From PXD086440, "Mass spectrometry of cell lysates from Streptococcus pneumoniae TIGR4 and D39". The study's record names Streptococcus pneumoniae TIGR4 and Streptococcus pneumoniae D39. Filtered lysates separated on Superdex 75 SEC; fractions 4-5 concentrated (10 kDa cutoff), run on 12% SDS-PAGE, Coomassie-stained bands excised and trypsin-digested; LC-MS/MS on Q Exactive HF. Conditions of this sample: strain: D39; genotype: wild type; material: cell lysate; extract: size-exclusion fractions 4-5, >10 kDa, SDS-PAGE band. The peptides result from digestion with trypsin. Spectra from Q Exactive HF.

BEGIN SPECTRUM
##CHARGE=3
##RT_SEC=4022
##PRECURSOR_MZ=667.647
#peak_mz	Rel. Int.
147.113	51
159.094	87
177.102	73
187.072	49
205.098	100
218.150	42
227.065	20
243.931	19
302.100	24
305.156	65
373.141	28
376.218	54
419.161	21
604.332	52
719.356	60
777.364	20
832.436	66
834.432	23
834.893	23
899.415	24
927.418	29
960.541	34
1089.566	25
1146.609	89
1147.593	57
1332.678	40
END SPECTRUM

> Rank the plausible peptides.
FGEDGYWGEKLDVEASAK
Confidence: almost certain

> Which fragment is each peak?
147.113 y1 | 159.094 immonium W | 177.102 a2 | 187.072 int(GE) | 205.098 b2 | 218.150 y2 | 302.100 int(GED) | 376.218 y4 | 604.332 y6 | 719.356 y7 | 832.436 y8 | 927.418 y17++ | 960.541 y9 | 1089.566 y10 | 1146.609 y11 | 1332.678 y12

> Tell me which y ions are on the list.
y1, y2, y4, y6, y7, y8, y9, y10, y11, y12 and y17.

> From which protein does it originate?
Pyruvate kinase (pyk, A0A0H2ZQE0, Streptococcus pneumoniae), residues 23 to 40.

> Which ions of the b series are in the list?
b2.

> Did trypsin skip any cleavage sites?
The sequence shows 1: after K10.